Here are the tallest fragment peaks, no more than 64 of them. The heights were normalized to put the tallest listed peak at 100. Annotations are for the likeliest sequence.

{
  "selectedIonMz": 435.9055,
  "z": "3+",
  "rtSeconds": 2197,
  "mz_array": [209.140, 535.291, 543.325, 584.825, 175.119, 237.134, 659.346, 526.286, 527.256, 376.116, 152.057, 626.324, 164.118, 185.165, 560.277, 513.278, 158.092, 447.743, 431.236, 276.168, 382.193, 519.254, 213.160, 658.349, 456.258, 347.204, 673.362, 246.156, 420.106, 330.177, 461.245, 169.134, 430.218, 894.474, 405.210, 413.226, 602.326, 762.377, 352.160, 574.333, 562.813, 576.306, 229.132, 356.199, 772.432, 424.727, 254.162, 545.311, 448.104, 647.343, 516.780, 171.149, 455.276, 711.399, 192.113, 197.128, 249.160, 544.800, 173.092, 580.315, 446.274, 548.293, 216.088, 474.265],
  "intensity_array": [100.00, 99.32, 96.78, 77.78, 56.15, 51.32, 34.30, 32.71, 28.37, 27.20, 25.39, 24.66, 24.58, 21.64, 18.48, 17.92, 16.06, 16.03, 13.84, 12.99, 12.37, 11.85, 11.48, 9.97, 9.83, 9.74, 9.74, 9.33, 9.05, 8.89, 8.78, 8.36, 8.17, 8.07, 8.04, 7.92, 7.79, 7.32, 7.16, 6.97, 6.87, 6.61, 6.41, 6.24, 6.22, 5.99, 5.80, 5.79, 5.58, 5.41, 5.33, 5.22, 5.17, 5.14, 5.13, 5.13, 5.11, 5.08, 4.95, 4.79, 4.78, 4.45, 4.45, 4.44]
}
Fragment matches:
175.119 y1 +R
246.156 y2 +A
347.204 y3 +T
446.274 y4 +V
543.325 y5 +P
658.349 y6 +D
456.258 y8++ +PR
535.291 y10++ +GT
584.825 y11++ +V
237.134 b2 +HV
382.193 b7++
158.092 y1-NH3
229.132 y2-NH3
330.177 y3-NH3
894.474 y8-NH3
447.743 y8-NH3++
526.286 y10-H2O++
576.306 y11-NH3++
209.140 a2
169.134 internal PV-CO
173.092 internal TA
197.128 internal PV
254.162 internal PR
Possible identities:
#1 HVGTPRDPVTAR: 0.99
Mass error: -0.2 ppm
Intensity explained: 59%
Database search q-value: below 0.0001
Protein's organism: Ruegeria pomeroyi
Neutral mass: 1304.695 Da
Another precursor seems to contribute: VLVEGQAR (2+), giving b2 213.160, y4 431.236, y5 560.277, y6 659.346, y7 772.432

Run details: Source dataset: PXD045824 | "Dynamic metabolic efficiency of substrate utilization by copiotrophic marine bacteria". Species in the dataset: Alteromonas macleodii and Ruegeria pomeroyi DSS-3. Experimental condition: strain: DSS-3; material: cells; medium: glucose + acetate. Digestion of the proteins employed trypsin. The measurements were made on Orbitrap Fusion.